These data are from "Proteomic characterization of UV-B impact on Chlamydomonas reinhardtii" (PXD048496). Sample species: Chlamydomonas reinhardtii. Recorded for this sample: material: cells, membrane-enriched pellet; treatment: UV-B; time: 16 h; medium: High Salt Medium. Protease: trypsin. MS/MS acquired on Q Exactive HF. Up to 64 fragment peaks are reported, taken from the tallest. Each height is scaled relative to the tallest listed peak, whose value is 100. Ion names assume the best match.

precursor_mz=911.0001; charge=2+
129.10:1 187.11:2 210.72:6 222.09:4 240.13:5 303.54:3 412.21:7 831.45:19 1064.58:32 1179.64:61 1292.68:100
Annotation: [(129.10, "y1-H2O"), (187.11, "b2"), (240.13, "b3-H2O"), (1064.58, "y10"), (1179.64, "y11"), (1292.68, "y12")]
Possible peptides:
  VSAASLLDVSTTTDKKGK | weak, 60%
Measured neutral mass: 1819.986 Da